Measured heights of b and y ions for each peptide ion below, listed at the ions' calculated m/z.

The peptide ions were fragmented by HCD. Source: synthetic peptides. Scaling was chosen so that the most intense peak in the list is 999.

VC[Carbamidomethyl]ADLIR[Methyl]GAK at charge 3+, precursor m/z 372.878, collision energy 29
147.113=200(y1) 218.150=50(y2) 260.106=140(b2) 275.171=90(y3) 279.690=20(y5^2)
336.232=360(y6^2) 393.745=290(y7^2) 429.264=619(y8^2) 445.288=260(y4) 509.279=589(y9^2)
558.372=480(y5) 671.456=509(y6) 786.483=999(y7) 857.520=220(y8)

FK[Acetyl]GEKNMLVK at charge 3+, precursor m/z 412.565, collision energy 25
147.113=330(y1) 246.181=170(y2) 318.181=310(b2) 359.265=130(y3) 366.725=100(y6^2)
375.203=30(b3) 439.215=100(b7^2) 459.758=999(y8^2) 490.306=180(y4) 495.758=30(b8^2)
504.245=100(b4) 544.810=739(y9^2) 604.349=150(y5) 732.444=50(y6) 990.508=50(b8)

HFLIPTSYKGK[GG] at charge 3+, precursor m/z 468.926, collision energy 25
256.155=10(b4^2) 261.156=60(y1) 285.135=190(b2) 304.681=80(b5^2) 318.177=30(y2)
348.687=40(y5^2) 355.205=50(b6^2) 398.219=310(b3) 446.272=80(y3) 447.738=300(y7^2)
511.303=999(b4) 609.336=160(y4) 696.367=370(y5) 709.403=50(b6) 796.435=20(b7)
797.415=170(y6) 894.468=100(y7) 959.499=10(b8)

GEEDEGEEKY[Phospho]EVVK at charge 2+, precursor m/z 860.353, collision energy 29
147.113=999(y1) 187.071=410(b2) 246.181=849(y2) 316.114=130(b3) 345.250=220(y3)
431.141=150(b4) 560.183=170(b5) 580.765=260(y9^2) 645.287=679(y10^2) 688.232=250(b11^2)
702.800=729(y11^2) 717.322=190(y5) 746.247=150(b7) 767.321=529(y12^2) 974.459=210(y7)
1160.523=609(y9) 1375.457=230(b11) 1474.526=509(b12) 1573.594=519(b13)

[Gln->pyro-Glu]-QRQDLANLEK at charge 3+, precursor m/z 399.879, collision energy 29
147.113=360(y1) 256.117=370(b4^2) 268.140=100(b2) 276.155=250(y2) 312.659=80(b5^2)
389.239=180(y3) 396.199=180(b3) 461.741=80(b8^2) 503.282=390(y4) 511.226=999(b4)
574.320=400(y5) 624.310=340(b5) 687.404=90(y6) 695.347=100(b6) 809.390=190(b7)

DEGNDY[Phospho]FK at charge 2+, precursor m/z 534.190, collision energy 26
147.113=60(y1) 245.077=400(b2) 294.181=100(y2) 302.098=50(b3) 383.644=10(y5^2)
412.155=20(y6^2) 416.141=10(b4) 476.676=20(y7^2) 531.168=10(b5) 537.211=110(y3)
652.238=180(y4) 766.281=120(y5) 823.302=999(y6)

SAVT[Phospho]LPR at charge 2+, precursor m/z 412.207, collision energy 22
159.076=609(b2) 175.119=40(y1) 258.145=150(b3) 272.172=549(y2) 333.173=999(y5^2)
368.691=290(y6^2) 385.256=190(y3) 439.159=20(b4) 566.270=270(y4) 665.338=380(y5)
736.375=20(y6)

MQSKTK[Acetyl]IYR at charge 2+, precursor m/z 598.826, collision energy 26
175.119=70(y1) 260.106=370(b2) 338.182=70(y2) 347.138=100(b3) 425.761=40(y6^2)
451.266=60(y3) 469.277=300(y7^2) 533.306=220(y8^2) 576.281=30(b5) 621.372=110(y4)
722.420=390(y5) 746.387=20(b6) 850.515=180(y6) 859.471=30(b7) 937.547=999(y7)
1022.534=30(b8) 1065.605=80(y8)

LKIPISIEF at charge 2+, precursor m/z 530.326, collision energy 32
166.086=999(y1) 242.186=381(b2) 295.129=175(y2) 355.270=381(b3) 383.265=82(b7^2)
447.787=21(b8^2) 452.323=72(b4) 495.245=31(y4) 565.407=124(b5) 652.439=391(b6)
705.382=196(y6) 765.523=309(b7) 818.466=134(y7) 894.566=196(b8) 946.561=31(y8)

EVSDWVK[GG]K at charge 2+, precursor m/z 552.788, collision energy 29
147.113=160(y1) 229.118=210(b2) 316.150=10(b3) 337.703=50(y4^2) 389.251=519(y2)
395.216=30(y5^2) 431.177=20(b4) 438.732=100(y6^2) 488.319=390(y3) 617.257=30(b5)
674.398=410(y4) 789.425=230(y5) 876.457=999(y6) 975.526=20(y7)